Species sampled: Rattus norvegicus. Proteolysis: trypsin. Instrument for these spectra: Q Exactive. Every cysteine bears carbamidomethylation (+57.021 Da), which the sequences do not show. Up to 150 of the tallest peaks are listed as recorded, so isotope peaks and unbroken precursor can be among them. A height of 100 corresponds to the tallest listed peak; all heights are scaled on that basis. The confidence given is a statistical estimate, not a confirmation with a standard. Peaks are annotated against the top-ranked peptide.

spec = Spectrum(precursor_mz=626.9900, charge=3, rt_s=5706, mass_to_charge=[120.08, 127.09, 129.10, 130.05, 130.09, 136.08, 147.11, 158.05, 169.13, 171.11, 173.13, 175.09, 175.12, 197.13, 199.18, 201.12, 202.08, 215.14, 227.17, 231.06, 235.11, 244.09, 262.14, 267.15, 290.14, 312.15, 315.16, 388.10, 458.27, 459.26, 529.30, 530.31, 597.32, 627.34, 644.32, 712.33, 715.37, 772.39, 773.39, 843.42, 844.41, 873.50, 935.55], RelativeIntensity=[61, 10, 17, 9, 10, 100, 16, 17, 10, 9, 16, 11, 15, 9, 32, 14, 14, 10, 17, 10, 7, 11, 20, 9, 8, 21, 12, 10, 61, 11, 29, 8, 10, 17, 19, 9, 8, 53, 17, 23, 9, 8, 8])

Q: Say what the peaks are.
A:
120.08  imm(F)
129.10  y1-H2O
130.09  y1-NH3
136.08  imm(Y)
147.11  y1
169.13  int PV-CO
173.13  int LS-CO
197.13  int PV
199.18  a2
201.12  int LS
202.08  int SN
227.17  b2
235.11  int YA
244.09  int GAD
262.14  y2
312.15  int PVD
458.27  y4
529.30  y5
530.31  y5 iso1
644.32  y6
715.37  y7
772.39  y8
843.42  y9
873.50  b8

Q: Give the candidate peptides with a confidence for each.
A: LLSNLFANYAGADAPVDK
P(correct): 0.99

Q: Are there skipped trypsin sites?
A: Zero.

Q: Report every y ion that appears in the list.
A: y1, y2, y4, y5, y6, y7, y8 and y9.

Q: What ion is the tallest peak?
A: The peak at m/z 136.08 is assigned to imm(Y), which represents the immonium ion of tyrosine.